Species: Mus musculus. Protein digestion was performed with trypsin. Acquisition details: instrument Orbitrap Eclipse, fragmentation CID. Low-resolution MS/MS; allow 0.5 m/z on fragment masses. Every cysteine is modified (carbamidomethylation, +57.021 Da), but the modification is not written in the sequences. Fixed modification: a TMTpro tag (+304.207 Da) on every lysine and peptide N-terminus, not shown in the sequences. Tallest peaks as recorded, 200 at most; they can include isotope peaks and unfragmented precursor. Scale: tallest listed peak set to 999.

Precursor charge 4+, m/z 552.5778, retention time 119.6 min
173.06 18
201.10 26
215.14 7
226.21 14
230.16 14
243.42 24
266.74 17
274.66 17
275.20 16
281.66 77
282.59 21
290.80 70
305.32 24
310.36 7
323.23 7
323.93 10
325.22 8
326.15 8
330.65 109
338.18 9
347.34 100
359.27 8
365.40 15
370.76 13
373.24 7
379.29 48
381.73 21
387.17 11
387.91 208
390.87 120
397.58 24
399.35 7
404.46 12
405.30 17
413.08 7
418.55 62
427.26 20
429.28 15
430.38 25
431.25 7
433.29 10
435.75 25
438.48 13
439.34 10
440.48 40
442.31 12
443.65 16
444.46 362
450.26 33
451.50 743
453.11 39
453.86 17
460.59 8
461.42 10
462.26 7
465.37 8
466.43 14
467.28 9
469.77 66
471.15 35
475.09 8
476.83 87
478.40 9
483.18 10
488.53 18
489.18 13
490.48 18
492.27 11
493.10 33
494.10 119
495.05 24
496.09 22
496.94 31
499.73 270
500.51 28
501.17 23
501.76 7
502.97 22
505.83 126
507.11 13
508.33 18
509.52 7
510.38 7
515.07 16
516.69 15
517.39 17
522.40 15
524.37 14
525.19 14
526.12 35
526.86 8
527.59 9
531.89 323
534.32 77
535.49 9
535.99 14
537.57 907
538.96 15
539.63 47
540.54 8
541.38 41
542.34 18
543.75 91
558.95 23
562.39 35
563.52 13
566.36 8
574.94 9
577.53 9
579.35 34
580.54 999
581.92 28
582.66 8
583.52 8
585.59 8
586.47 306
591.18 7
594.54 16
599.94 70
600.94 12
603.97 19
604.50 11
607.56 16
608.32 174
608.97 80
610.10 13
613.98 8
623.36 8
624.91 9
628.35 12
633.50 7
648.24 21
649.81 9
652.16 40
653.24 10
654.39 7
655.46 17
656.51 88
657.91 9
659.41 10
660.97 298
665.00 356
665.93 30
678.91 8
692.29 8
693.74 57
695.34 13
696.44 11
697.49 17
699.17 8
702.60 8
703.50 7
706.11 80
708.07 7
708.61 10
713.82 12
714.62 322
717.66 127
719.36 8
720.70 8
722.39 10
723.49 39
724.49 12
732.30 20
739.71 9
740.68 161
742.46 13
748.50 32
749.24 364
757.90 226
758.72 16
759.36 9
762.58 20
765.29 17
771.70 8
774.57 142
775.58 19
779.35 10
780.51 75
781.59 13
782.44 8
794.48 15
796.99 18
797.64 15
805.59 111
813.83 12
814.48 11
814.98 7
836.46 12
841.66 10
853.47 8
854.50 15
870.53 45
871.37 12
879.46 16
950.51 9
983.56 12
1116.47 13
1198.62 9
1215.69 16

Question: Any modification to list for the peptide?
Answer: No, none.

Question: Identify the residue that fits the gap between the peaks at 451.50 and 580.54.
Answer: Observed 129.04, residue mass 129.04, matched to glutamate (E).

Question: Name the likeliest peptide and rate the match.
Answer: LNQNLNDVLVSLEK, very high

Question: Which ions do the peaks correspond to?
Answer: y3^2+ (347.34), b4^2+ (387.91), y4^2+ (390.87), b1 (418.55), y5^2+ (440.48), b5^2+ (444.46), y1 (451.50), y6^2+ (496.94), y7-H2O^2+ (537.57), b7^2+ (558.95), y2-H2O (562.39), y2-H2O 13C (563.52), y2 (580.54), b8^2+ (608.32), y9^2+ (660.97), b9^2+ (665.00), y3 (693.74), b10^2+ (714.62), y10^2+ (717.66), b11-H2O^2+ (749.24), b11^2+ (757.90), b4 or y11^2+ (774.57), y4 (780.51), y4 13C (781.59), b12-H2O^2+ (805.59)

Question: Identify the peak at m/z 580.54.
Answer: m/z 580.54, ion y2, the last 2 residues (EK), charge 1+.

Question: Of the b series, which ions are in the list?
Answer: b1, b4, b5, b7, b8, b9, b10 and b11.

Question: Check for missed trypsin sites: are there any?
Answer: No, none.

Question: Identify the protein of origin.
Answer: Myc box-dependent-interacting protein 1 (Bin1, O08539), residues 259 to 272.